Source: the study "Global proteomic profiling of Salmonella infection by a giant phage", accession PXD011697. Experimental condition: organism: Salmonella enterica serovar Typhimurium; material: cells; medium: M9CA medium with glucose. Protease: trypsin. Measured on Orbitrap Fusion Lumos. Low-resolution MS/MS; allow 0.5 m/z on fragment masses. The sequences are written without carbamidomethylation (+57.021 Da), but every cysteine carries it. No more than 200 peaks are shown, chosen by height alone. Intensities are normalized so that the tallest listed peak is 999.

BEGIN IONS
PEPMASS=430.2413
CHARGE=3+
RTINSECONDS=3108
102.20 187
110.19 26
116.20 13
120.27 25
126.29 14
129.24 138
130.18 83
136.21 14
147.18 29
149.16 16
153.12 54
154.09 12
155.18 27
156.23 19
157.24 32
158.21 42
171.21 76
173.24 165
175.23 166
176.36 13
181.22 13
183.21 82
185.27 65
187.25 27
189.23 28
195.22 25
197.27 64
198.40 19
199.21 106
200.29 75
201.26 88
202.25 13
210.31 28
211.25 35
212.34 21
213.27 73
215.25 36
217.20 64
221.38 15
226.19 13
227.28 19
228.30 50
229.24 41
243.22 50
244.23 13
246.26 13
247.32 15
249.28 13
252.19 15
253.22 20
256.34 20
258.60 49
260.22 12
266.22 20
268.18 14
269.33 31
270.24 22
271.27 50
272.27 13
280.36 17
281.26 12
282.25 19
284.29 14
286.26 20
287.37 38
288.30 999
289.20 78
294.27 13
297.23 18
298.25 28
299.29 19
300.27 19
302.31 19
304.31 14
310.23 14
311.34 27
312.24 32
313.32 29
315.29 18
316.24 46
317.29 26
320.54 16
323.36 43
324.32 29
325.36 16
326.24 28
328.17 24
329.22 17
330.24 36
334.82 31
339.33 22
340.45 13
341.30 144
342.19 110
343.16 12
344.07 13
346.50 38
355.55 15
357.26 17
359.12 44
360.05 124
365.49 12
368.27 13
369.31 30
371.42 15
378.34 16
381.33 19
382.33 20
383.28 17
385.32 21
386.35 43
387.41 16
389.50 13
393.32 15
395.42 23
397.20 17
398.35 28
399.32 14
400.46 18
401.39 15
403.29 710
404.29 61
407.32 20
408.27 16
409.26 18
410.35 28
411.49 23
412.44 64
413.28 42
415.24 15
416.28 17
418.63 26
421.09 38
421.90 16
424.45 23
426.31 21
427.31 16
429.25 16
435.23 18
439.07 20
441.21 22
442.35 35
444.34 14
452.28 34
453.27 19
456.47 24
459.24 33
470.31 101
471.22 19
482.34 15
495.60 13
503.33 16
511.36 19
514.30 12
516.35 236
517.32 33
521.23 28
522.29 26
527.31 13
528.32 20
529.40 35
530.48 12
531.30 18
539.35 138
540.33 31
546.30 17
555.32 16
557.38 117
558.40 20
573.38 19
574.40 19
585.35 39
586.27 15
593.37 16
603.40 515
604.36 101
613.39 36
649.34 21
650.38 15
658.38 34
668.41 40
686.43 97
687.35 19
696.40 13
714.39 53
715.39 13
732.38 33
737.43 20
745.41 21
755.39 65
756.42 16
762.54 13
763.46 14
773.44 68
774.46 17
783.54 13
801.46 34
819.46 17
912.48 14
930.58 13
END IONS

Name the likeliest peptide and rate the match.
KVIESESLDLR
Probability: 99%
Lower-ranked matches: none

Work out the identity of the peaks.
288.30 is y2, 403.29 is y3, 603.40 is y5, 516.35 is y4, 175.23 is y1, 341.30 is b3, 539.35 is b5-H2O, 557.38 is b5, 470.31 is b4, 604.36 is y5+i, 686.43 is b6, 773.44 is b7, 404.29 is y3+i, 228.30 is b2, 732.38 is y6, 517.32 is y4+i, 558.40 is b5+i, 471.22 is b4+i, 687.35 is b6+i, 774.46 is b7+i